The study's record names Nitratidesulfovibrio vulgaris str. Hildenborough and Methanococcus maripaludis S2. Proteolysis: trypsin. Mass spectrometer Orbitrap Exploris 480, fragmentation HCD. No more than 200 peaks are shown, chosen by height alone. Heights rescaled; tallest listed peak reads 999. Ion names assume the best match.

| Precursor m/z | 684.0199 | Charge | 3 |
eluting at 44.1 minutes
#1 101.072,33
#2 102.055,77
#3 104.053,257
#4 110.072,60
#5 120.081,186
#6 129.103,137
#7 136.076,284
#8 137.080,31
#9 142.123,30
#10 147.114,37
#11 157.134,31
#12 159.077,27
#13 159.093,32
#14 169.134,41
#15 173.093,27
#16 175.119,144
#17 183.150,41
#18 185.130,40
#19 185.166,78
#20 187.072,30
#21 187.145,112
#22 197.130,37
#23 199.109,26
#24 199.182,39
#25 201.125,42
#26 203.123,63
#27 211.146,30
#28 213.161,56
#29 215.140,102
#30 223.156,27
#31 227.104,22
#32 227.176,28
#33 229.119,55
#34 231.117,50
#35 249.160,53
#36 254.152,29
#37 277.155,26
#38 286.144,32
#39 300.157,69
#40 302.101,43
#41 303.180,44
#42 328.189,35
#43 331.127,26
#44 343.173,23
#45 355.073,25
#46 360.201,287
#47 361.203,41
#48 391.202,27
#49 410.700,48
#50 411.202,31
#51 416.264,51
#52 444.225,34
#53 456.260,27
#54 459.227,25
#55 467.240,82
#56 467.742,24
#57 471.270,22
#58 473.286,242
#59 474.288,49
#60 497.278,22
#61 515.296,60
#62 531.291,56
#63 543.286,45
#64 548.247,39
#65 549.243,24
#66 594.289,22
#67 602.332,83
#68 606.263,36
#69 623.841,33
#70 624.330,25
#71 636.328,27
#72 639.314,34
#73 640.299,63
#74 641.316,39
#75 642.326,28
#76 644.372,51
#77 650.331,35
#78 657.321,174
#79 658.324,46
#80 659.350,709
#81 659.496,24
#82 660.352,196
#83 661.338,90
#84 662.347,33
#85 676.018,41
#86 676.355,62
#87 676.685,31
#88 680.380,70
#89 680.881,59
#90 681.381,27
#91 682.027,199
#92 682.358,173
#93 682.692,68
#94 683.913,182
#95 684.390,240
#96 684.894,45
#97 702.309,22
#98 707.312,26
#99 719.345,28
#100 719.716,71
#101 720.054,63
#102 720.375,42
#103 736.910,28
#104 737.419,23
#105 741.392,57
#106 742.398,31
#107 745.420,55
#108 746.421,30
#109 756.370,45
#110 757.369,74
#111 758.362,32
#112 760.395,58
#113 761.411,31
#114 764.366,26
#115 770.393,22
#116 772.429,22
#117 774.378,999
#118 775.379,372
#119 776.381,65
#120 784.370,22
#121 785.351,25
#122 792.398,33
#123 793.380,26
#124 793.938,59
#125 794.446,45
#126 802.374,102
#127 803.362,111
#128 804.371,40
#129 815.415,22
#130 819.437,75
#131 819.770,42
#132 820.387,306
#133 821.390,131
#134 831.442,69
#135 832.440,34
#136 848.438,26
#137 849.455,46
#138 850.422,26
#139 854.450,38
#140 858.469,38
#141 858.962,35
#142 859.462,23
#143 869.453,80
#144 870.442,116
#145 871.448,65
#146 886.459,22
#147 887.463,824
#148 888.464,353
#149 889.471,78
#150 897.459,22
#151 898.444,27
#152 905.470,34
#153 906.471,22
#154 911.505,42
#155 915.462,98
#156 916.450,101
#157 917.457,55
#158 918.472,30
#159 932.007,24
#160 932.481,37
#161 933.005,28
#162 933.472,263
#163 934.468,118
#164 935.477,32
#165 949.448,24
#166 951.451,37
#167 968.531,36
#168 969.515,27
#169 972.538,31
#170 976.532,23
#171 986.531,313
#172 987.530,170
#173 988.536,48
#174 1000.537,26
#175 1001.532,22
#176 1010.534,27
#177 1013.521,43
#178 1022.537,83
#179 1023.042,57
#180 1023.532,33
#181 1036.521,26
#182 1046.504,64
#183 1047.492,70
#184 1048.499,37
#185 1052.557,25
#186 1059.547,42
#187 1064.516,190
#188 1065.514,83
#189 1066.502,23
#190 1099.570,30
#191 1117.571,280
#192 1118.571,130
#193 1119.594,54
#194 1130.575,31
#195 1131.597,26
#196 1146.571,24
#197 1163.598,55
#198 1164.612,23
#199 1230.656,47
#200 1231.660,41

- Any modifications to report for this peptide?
  No, none.

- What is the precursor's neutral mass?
  That works out to 2049.038 Da: (m/z − 1.00728) × 3.

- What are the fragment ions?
  175.119 [y1 +R] | 303.180 [y2 +Q] | 360.201 [y3 +G] | 473.286 [y4 +L] | 602.332 [y5 +E] | 659.350 [y6 +G] | 774.378 [y7 +D] | 887.463 [y8 +L] | 986.531 [y9 +V] | 1117.571 [y10 +M] | 1230.656 [y11 +L] | 215.140 [b2 +LT] | 543.286 [b6] | 657.321 [b7 +N] | 820.387 [b8 +Y] | 933.472 [b9 +L] | 1064.516 [b10 +M] | 343.173 [y3-NH3] | 456.260 [y4-NH3] | 756.370 [y7-H2O] | 869.453 [y8-H2O] | 870.442 [y8-NH3] | 968.531 [y9-H2O] | 1099.570 [y10-H2O] | 197.130 [b2-H2O] | 254.152 [b3-H2O] | 639.314 [b7-H2O] | 640.299 [b7-NH3] | 802.374 [b8-H2O] | 803.362 [b8-NH3] | 915.462 [b9-H2O] | 916.450 [b9-NH3] | 1046.504 [b10-H2O] | 1047.492 [b10-NH3] | 187.145 [a2] | 792.398 [a8] | 1036.521 [a10] | 159.077 [internal TG] | 185.166 [internal VL-CO] | 187.072 [internal GE] | 201.125 [internal LD-CO] | 203.123 [internal MV-CO] | 213.161 [internal VL] | 229.119 [internal LD] | 231.117 [internal MV] | 249.160 [internal YL-CO] | 277.155 [internal YL] | 300.157 [internal GEL] | 302.101 [internal DGE] | 328.189 [internal VLD] | 331.127 [internal TGGD] | 391.202 [internal NYL] | 459.227 [internal MVLD] | 101.072 [Imm-Q] | 102.055 [Imm-E] | 104.053 [Imm-M] | 136.076 [Imm-Y] | 137.080 [Imm-Y+i] | 361.203 [y3+i] | 474.288 [y4+i] | 658.324 [b7+i] | 660.352 [y6+i] | 775.379 [y7+i] | 776.381 [y7+2i] | 804.371 [b8-NH3+i] | 821.390 [b8+i] | 871.448 [y8-NH3+i] | 888.464 [y8+i] | 889.471 [y8+2i] | 917.457 [b9-NH3+i] | 934.468 [b9+i] | 935.477 [b9+2i] | 987.530 [y9+i] | 988.536 [y9+2i] | 1048.499 [b10-NH3+i] | 1065.514 [b10+i] | 1118.571 [y10+i] | 1231.660 [y11+i]

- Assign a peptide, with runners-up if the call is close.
  LTGGDVNYLMVLDGELGQR, 99%

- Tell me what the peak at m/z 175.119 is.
  The signal at m/z 175.119 corresponds to y1, namely the last residue (R), charge 1+.

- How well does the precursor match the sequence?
  With a calculated m/z of 684.0140, the error comes to +8.7 ppm.

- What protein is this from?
  Ferritin (MMP1159, Q6LY34, Methanococcus maripaludis), residues 142 to 160.